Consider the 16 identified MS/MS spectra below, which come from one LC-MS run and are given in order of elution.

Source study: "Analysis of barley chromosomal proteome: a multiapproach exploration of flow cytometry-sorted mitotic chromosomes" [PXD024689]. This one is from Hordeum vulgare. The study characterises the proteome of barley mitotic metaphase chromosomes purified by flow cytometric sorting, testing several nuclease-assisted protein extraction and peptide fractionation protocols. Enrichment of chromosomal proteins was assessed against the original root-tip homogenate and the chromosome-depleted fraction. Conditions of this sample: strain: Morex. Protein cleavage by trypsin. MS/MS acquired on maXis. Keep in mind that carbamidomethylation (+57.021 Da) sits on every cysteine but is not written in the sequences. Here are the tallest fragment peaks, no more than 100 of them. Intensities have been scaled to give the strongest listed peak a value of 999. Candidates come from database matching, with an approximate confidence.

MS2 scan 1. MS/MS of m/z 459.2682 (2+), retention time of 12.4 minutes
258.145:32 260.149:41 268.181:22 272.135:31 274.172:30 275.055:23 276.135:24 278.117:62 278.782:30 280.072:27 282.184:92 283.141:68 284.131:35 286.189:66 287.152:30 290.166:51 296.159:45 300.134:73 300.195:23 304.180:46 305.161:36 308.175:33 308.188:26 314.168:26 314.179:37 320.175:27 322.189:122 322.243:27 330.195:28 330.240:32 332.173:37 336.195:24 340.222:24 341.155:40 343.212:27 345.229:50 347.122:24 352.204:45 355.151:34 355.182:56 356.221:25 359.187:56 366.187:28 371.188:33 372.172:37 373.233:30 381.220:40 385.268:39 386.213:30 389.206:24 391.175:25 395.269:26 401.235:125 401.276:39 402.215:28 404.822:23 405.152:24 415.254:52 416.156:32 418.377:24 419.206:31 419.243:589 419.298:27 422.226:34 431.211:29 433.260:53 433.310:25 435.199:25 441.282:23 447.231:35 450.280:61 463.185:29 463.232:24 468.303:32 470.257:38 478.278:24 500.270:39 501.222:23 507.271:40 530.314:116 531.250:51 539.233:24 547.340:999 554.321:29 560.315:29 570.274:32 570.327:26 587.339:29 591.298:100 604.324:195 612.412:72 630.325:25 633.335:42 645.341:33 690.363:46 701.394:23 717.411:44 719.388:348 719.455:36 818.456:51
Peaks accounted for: 274.172 [y4++], 286.189 [y2-NH3], 386.213 [b7++], 401.235 [int PFR], 433.260 [y3-NH3], 450.280 [y3], 530.314 [y4-NH3], 547.340 [y4], 645.341 [y5-NH3], 719.388 [y6], 818.456 [y7]
Top hit: VVGDPFRK
Probability correct: 0.95
Chemical formula: C42H68N12O11 | Calculated mass: 916.5131 Da | Source protein: Predicted protein (LOC123413388, F2CVN4)

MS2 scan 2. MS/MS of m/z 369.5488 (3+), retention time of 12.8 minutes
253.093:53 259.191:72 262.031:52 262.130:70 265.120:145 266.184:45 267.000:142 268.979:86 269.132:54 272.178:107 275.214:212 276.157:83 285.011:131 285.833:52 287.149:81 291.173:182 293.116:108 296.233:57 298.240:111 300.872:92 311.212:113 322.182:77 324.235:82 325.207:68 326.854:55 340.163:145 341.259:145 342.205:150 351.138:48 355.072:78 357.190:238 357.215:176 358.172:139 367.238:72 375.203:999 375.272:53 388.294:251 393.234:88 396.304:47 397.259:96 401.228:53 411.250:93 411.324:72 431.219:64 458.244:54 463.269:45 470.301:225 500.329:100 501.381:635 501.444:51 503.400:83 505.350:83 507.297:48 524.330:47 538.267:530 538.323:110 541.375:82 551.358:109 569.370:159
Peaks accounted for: 341.259 [b3], 342.205 [int VLE], 357.190 [y3-H2O], 358.172 [y3-NH3], 375.203 [y3], 458.244 [b8-NH3++], 470.301 [b4], 538.267 [y4], 541.375 [a5], 551.358 [b5-H2O], 569.370 [b5]
Top hit: KVLEVYEAR
Probability correct: 0.90
Chemical formula: C50H83N13O15 | Calculated mass: 1105.6132 Da

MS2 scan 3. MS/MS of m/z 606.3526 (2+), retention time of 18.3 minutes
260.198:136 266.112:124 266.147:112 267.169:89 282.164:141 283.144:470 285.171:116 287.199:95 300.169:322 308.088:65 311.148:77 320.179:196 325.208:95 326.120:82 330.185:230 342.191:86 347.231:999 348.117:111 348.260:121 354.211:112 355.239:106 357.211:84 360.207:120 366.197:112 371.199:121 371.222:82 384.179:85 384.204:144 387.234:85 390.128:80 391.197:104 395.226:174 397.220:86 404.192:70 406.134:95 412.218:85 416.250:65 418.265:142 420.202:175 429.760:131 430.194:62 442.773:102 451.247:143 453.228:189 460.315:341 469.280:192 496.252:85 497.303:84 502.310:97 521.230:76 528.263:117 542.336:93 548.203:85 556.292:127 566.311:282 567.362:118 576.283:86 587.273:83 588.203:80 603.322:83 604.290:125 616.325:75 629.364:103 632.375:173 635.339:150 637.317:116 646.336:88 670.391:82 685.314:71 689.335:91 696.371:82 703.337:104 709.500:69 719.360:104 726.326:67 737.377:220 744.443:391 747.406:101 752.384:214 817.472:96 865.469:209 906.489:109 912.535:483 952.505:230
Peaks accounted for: 260.198 [y2], 283.144 [b3-NH3], 300.169 [b3], 347.231 [y3], 397.220 [b4], 420.202 [int NPAH], 453.228 [int PAHF], 460.315 [y4], 566.311 [int PAHFI], 744.443 [y6], 752.384 [b7], 865.469 [b8], 912.535 [y8], 952.505 [b9]
Top hit: KGNPAHFISIK
Probability correct: 0.99
Chemical formula: C56H90N16O14 | Calculated mass: 1210.6822 Da

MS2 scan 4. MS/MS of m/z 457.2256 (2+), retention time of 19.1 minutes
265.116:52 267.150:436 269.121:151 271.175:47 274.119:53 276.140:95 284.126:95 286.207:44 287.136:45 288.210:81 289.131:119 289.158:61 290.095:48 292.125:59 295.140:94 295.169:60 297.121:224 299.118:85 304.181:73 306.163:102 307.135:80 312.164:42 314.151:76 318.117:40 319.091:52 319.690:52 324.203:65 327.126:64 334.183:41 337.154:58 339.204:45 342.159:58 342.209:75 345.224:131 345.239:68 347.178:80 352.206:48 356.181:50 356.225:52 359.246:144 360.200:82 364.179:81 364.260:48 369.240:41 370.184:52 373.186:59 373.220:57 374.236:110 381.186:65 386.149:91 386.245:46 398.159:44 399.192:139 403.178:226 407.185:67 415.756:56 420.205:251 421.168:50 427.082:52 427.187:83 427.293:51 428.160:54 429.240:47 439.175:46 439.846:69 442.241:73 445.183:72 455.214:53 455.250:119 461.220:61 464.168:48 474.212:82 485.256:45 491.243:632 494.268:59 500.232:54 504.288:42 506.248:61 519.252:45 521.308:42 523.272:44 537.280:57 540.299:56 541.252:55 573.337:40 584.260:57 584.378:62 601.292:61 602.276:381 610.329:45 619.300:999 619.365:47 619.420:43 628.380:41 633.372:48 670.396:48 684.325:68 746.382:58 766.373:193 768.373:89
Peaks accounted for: 267.150 [a2], 289.131 [y2-NH3], 306.163 [y2], 403.178 [y3-NH3], 420.205 [y3], 461.220 [int FQAN], 474.212 [y4-NH3], 491.243 [y4], 602.276 [y5-NH3], 619.300 [y5], 766.373 [y6]
Top hit: FFQANMR
Probability correct: 0.99
Chemical formula: C41H60N12O10S | Calculated mass: 912.4276 Da | Source protein: UDP-glucuronate decarboxylase (LOC123449003, F2D5Z0)

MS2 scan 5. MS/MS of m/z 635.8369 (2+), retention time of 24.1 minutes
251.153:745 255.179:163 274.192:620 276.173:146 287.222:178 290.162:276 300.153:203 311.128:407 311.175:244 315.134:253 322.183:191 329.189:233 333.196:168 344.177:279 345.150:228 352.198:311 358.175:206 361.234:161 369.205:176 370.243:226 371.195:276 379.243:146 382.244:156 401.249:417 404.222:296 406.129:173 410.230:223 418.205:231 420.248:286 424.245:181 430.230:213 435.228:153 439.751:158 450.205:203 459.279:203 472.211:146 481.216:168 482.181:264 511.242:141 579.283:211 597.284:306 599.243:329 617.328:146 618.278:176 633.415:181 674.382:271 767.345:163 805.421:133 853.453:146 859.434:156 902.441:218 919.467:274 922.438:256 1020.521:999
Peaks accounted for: 251.153 [b2], 274.192 [y2], 352.198 [b3], 597.284 [b5], 674.382 [y6], 805.421 [y7], 902.441 [y8-NH3], 919.467 [y8], 1020.521 [y9]
Top hit: HLTNMTGLEVR
Probability correct: 0.99
Chemical formula: C53H91N17O17S | Calculated mass: 1269.6500 Da

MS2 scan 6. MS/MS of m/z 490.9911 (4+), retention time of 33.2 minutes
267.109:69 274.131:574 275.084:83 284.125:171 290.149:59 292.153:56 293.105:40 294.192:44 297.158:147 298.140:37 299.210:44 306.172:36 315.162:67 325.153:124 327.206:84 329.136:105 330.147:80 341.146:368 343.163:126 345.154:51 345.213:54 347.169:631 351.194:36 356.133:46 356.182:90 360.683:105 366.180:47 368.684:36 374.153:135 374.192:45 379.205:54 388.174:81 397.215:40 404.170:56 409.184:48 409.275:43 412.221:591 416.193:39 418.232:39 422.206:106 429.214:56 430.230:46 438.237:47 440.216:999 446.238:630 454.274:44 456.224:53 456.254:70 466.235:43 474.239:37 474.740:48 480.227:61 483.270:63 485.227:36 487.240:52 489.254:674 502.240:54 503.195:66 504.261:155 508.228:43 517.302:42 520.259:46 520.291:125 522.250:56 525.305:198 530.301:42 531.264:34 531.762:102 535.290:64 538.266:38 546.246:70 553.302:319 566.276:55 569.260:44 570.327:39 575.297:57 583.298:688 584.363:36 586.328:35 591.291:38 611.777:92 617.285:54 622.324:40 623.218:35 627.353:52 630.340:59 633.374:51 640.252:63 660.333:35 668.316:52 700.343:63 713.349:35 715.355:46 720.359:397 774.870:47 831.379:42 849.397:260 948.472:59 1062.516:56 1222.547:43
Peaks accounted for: 284.125 [int PEG], 290.149 [y2], 292.153 [y5++], 325.153 [int NVE-H2O], 327.206 [int GGVI], 330.147 [y3-NH3], 341.146 [int PEGG], 343.163 [int NVE], 347.169 [y3], 360.683 [y6++], 366.180 [int VEH], 374.153 [int CNV], 404.170 [int EHH], 409.184 [int HVGD], 429.214 [y4-NH3], 440.216 [int PEGGV], 446.238 [y4], 474.740 [y8++], 480.227 [int NVEH], 487.240 [int VICN], 503.195 [int CNVE], 531.762 [y9++], 553.302 [int PEGGVI], 566.276 [y5-NH3], 583.298 [y5], 611.777 [y10++], 668.316 [y11++], 720.359 [y6], 774.870 [y14++], 849.397 [y7], 948.472 [y8], 1062.516 [y9], 1222.547 [y10]
Top hit: SVPEGGVICNVEHHVGDR
Probability correct: 0.99
Chemical formula: C81H129N27O28S | Calculated mass: 1959.9221 Da | Source protein: Predicted protein (F2CT73)

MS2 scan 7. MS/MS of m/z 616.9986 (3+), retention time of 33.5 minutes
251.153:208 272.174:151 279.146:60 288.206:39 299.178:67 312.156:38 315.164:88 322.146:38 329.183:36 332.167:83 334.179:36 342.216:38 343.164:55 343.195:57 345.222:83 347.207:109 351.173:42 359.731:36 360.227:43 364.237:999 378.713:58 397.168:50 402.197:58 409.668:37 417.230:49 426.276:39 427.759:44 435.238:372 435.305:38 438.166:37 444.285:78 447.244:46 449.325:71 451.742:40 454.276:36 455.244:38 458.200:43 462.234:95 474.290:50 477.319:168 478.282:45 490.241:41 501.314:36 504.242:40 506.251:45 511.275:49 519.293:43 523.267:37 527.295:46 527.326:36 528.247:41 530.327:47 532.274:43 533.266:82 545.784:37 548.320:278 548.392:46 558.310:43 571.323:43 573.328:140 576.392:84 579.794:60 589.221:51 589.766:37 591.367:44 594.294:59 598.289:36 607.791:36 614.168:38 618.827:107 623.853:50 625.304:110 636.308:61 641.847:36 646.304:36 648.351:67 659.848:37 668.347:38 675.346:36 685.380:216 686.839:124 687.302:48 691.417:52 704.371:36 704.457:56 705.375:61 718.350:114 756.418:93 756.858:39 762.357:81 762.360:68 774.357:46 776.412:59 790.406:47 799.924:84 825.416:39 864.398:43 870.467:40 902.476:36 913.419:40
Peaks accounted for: 251.153 [b2], 272.174 [y2], 343.195 [y5++], 364.237 [b3], 378.713 [y6++], 417.230 [y3-H2O], 435.238 [y3], 449.325 [a4], 477.319 [b4], 548.320 [y4], 548.392 [a5], 576.392 [b5], 579.794 [y10++], 668.347 [y5-NH3], 685.380 [y5], 686.839 [y12++], 691.417 [b6], 756.418 [y6], 799.924 [y14++], 870.467 [y7]
Top hit: LHLIVDSNSNAHLYPR
Probability correct: 0.99
Chemical formula: C82H129N25O24 | Calculated mass: 1847.9642 Da | Source protein: ER membrane protein complex subunit 1 (LOC123428688, F2D6F2)

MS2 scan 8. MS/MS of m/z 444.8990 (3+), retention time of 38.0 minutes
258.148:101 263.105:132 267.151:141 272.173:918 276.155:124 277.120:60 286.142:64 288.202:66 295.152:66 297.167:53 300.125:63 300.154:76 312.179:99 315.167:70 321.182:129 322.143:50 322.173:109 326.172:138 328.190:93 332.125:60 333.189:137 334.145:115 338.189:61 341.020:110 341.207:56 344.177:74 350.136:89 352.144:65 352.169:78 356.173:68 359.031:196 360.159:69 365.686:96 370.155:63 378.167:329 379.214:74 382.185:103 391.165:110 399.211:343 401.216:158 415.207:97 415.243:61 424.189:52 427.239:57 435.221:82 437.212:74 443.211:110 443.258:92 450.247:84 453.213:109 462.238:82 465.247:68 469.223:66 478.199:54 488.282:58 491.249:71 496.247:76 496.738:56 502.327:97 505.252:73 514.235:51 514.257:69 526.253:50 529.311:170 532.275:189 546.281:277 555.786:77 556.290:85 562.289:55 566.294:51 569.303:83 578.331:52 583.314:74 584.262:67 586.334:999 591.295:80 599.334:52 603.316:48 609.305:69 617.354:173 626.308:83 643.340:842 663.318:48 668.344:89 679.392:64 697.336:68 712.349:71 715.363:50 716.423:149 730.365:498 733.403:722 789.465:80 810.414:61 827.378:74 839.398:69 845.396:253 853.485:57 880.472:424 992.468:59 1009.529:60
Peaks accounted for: 295.152 [y2-NH3], 312.179 [y2], 322.173 [y5++], 332.125 [int FDS-H2O], 350.136 [int FDS], 365.686 [y6++], 382.185 [y3-NH3], 391.165 [int GAFD], 399.211 [y3], 469.223 [int PFSH], 488.282 [b5], 496.738 [y8++], 546.281 [y4], 603.316 [b6], 626.308 [y5-NH3], 643.340 [y5], 712.349 [y6-H2O], 730.365 [y6], 827.378 [y7-H2O], 845.396 [y7], 992.468 [y8]
Top hit: VIGAFDSPFSHR
Probability correct: 0.99
Chemical formula: C61H89N17O17 | Calculated mass: 1331.6622 Da

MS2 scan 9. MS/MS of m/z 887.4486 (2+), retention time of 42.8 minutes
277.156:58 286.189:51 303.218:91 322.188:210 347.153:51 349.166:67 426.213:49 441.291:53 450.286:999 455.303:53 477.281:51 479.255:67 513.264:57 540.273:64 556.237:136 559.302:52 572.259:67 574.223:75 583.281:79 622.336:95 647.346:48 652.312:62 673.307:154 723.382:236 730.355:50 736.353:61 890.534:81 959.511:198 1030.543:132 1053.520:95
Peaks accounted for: 286.189 [y2-NH3], 303.218 [y2], 450.286 [y3], 622.336 [y5], 673.307 [b6], 723.382 [y6], 736.353 [b14++], 959.511 [y8], 1030.543 [y9]
Top hit: SLEEDVAAHVTGDFRK
Probability correct: 0.90
Chemical formula: C76H120N22O27 | Calculated mass: 1772.8693 Da

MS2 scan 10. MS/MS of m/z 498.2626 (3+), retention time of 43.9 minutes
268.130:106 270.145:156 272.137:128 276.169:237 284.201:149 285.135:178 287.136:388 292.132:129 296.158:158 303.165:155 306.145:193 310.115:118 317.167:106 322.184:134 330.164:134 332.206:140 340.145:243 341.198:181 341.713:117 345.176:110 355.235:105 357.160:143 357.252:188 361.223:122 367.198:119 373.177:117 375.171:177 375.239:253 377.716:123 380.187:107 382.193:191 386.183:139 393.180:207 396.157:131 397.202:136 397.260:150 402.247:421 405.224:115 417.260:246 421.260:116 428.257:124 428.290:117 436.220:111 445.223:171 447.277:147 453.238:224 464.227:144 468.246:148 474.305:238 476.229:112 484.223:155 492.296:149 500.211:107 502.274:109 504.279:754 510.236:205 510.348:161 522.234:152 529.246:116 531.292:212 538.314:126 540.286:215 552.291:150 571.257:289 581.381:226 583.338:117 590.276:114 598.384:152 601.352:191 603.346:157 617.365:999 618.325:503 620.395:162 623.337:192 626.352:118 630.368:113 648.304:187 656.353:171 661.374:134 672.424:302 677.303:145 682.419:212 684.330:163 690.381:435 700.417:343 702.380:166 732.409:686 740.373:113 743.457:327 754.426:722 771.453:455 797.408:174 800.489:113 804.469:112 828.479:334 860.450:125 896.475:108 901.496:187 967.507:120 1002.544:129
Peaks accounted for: 276.169 [y2], 287.136 [b4], 375.239 [y3], 377.716 [y6++], 504.279 [y4], 617.365 [y5], 754.426 [y6], 901.496 [y7], 1002.544 [y8]
Top hit: AGASGFTFHIEVTR
Probability correct: 0.99
Chemical formula: C67H101N19O20 | Calculated mass: 1491.7470 Da | Source protein: Ribulose-phosphate 3-epimerase (LOC123399764, F2E8F6)

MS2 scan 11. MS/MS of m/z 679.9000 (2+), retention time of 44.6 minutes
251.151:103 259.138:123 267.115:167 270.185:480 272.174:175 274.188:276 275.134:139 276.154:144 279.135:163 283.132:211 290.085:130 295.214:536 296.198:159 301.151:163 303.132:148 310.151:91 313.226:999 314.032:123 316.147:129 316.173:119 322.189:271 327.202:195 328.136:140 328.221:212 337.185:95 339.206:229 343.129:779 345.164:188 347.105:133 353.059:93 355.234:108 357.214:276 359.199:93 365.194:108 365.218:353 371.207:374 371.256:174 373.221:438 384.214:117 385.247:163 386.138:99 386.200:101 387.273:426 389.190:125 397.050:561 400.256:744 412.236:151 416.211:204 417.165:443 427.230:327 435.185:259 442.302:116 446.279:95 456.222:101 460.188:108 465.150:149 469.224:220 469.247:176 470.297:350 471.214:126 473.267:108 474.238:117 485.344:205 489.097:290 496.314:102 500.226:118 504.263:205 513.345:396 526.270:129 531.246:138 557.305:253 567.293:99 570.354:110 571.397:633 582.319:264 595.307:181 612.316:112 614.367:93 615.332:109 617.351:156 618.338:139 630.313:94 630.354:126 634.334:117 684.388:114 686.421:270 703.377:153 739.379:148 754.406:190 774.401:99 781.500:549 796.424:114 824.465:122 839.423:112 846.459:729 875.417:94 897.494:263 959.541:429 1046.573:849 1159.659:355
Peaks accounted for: 274.188 [y2], 295.214 [b3-H2O], 296.198 [b3-NH3], 313.226 [b3], 337.185 [b6++], 347.105 [int CDA], 387.273 [y3], 400.256 [b4], 442.302 [int KISL], 460.188 [int LCDA], 474.238 [int ISLC], 496.314 [b5-NH3], 513.345 [b5], 571.397 [y5], 686.421 [y6], 846.459 [y7], 959.541 [y8], 1046.573 [y9], 1159.659 [y10]
Top hit: AKISLCDALIVR
Probability correct: 0.99
Chemical formula: C59H107N17O17S | Calculated mass: 1357.7752 Da | Source protein: D-3-phosphoglycerate dehydrogenase (LOC123428120, F2D807)

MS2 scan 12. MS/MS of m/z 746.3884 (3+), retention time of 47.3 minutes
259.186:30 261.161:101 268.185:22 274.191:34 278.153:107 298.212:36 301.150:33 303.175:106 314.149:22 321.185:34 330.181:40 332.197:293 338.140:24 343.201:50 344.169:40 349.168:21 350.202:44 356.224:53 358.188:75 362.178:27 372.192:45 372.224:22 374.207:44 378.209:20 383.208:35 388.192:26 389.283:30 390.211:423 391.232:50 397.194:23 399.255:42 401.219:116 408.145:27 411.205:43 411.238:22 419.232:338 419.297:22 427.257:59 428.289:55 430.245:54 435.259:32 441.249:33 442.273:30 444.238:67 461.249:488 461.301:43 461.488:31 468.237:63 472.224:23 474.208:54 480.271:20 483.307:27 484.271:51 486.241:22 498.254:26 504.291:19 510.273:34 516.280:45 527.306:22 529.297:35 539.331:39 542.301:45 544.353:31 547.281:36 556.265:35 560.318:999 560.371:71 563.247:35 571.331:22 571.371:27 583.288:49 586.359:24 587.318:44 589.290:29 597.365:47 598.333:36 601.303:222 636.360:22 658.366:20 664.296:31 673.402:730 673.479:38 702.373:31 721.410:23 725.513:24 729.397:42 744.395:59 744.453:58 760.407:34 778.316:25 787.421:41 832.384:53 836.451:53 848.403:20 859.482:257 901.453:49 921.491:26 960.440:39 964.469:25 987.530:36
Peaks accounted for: 261.161 [b2], 301.150 [int GKD], 303.175 [y2], 332.197 [b3], 372.192 [int AGKD], 378.209 [b8-NH3++], 390.211 [y3], 401.219 [b4-H2O], 408.145 [int DEY], 419.232 [b4], 430.245 [y7++], 444.238 [b9++], 461.249 [y4], 516.280 [b5], 542.301 [y5-H2O], 560.318 [y5], 587.318 [b6], 673.402 [y6], 859.482 [y7], 901.453 [y16-NH3++], 987.530 [y8]
Top hit: FLASPAGKDEYAQWIVASQR
Probability correct: 0.99
Chemical formula: C102H153N27O30 | Calculated mass: 2236.1277 Da

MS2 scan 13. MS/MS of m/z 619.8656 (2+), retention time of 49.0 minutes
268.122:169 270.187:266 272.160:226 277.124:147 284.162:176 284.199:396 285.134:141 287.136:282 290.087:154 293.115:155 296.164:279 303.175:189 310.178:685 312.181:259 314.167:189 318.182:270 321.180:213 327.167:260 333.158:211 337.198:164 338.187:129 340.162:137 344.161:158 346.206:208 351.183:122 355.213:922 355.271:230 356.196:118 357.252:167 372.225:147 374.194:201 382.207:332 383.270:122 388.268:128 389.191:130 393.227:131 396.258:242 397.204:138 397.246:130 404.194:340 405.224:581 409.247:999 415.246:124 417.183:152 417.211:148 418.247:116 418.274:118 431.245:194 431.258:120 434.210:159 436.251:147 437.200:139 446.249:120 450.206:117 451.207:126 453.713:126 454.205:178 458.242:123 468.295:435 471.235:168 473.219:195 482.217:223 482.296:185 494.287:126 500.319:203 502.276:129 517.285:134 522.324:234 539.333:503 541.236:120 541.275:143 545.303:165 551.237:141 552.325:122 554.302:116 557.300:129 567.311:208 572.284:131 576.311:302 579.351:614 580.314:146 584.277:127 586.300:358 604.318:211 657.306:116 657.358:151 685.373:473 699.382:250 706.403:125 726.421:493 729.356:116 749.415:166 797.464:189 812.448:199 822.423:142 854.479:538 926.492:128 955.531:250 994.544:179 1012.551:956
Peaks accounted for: 272.160 [int LGT], 284.199 [b3], 287.136 [int GTGA], 310.178 [y2], 318.182 [int FGI], 333.158 [int GAFG], 409.247 [y3], 522.324 [y4], 579.351 [y5], 699.382 [b8-H2O], 726.421 [y6], 797.464 [y7], 854.479 [y8], 955.531 [y9], 994.544 [y10-H2O], 1012.551 [y10]
Top hit: ILGTGAFGIVYK
Probability correct: 0.99
Chemical formula: C60H95N13O15 | Calculated mass: 1237.7071 Da

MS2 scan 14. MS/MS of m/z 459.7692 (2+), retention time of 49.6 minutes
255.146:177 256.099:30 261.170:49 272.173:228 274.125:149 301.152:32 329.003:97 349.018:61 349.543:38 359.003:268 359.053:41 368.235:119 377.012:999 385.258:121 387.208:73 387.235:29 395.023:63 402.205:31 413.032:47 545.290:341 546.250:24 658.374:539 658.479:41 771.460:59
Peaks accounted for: 255.146 [y2-NH3], 272.173 [y2], 274.125 [int LC], 368.235 [y3-NH3], 385.258 [y3], 387.208 [int LLC], 545.290 [y4], 658.374 [y5], 771.460 [y6]
Top hit: FLLCLPR
Probability correct: 0.99
Chemical formula: C43H71N11O9S | Calculated mass: 917.5157 Da

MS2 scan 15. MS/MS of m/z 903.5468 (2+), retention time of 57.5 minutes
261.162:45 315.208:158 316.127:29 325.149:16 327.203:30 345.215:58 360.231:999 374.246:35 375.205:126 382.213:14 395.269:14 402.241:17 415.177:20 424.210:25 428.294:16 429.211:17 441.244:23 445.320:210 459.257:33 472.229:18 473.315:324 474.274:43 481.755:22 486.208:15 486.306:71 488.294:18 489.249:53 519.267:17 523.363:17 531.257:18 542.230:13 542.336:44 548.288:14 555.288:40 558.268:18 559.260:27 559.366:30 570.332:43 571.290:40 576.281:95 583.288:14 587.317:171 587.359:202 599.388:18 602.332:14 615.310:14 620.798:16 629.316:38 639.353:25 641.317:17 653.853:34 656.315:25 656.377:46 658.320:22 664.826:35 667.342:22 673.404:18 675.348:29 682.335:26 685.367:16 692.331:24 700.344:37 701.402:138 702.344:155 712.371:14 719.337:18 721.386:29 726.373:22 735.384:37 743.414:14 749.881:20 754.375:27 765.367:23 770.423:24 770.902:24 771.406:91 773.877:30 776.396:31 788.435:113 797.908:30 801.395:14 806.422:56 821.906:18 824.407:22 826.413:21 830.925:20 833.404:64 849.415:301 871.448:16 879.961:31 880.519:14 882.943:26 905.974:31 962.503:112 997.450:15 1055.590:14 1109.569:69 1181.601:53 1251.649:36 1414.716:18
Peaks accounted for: 395.269 [b4], 486.306 [y4], 523.363 [b5], 599.388 [y5], 880.519 [b8]
Top hit: APLLKDELDIVIPTIR
Probability correct: 0.90
Chemical formula: C83H144N20O24 | Calculated mass: 1805.0662 Da | Source protein: UDP-arabinopyranose mutase (LOC123444476, A0A8I6XPB5)

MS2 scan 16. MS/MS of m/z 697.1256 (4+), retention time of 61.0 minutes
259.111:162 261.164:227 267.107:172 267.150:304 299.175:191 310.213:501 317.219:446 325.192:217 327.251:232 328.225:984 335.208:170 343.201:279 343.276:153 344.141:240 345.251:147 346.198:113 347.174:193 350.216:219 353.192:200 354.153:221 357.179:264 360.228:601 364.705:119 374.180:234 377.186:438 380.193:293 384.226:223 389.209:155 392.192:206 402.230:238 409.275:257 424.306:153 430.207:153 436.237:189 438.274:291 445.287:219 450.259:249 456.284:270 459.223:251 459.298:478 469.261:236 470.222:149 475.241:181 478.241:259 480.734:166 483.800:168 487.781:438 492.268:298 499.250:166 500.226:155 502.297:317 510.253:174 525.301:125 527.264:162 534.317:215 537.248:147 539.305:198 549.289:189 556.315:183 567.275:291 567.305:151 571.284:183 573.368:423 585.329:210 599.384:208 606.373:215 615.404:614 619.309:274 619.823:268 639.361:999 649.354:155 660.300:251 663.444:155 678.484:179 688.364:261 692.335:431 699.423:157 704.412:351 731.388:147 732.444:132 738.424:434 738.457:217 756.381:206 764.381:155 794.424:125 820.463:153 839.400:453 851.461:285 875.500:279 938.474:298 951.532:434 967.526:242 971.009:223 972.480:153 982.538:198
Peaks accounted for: 299.175 [int NAL], 310.213 [b3-H2O], 317.219 [y3], 328.225 [b3], 343.201 [int LTQ], 377.186 [int TQF], 380.193 [int LEH], 438.274 [b4-H2O], 456.284 [b4], 487.781 [y9++], 502.297 [y5], 527.264 [int FLEH], 539.305 [b9-H2O++], 639.361 [y6], 688.364 [y13++], 738.424 [y7], 875.500 [y8], 971.009 [y18++], 982.538 [b8]
Top hit: LLTQFLEHLVSEGTQDVHVHNALGK
Probability correct: 0.90
Chemical formula: C124H197N35O38 | Calculated mass: 2784.4559 Da | Source protein: Clathrin heavy chain (LOC123452830, A0A8I6XZV6)